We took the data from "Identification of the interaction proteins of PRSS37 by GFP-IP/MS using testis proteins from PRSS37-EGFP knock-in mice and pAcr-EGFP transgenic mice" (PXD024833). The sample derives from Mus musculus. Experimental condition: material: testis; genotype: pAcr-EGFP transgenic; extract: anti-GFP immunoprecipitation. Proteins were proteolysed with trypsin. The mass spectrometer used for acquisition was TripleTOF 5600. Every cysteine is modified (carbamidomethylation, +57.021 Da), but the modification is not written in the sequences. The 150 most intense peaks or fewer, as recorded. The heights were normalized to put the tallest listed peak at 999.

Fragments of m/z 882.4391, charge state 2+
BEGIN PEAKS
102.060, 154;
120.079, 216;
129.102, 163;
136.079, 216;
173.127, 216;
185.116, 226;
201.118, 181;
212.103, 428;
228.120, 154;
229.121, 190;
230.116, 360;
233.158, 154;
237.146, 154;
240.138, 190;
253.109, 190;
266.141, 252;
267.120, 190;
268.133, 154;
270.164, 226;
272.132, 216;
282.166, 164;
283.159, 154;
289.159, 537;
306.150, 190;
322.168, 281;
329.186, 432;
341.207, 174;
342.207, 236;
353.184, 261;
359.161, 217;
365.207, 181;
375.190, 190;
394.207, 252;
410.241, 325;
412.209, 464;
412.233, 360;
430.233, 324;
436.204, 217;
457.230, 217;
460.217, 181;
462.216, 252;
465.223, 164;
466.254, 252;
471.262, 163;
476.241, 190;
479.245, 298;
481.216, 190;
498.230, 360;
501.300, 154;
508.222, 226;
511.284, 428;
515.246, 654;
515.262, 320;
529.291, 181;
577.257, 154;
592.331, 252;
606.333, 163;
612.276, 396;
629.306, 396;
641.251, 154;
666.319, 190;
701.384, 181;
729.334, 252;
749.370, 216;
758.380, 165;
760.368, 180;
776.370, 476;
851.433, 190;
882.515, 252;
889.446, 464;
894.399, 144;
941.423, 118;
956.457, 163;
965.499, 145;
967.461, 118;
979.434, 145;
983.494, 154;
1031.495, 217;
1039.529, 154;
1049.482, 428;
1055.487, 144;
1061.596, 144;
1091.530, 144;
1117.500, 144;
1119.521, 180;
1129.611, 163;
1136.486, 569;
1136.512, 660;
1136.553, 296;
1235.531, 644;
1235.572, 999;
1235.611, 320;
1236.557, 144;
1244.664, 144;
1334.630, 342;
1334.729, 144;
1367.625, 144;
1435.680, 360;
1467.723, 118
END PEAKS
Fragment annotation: 120.079 is imm(F), 173.127 is a2, 272.132 is y2-NH3, 289.159 is y2, 329.186 is b3, 430.233 is b4, 498.230 is y4-NH3, 501.300 is a5, 508.222 is internal-SCLF, 511.284 is b5-H2O, 515.262 is y4, 529.291 is b5, 612.276 is y5-NH3, 629.306 is y5, 776.370 is y6, 889.446 is y7, 1049.482 is y8, 1136.512 is y9, 1235.572 is y10, 1334.630 is y11, 1435.680 is y12
Match: SIQTVVSCLFNPENR - 99%
Elemental formula: C75H122N22O25S
Calculated mass: 1762.8672 Da
Precursor mass error: -2.0 ppm
Intensity explained: 32%
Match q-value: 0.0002
Species: Mus musculus
Stretches of unproven order: S1-Q3, P12-E13, N14-R15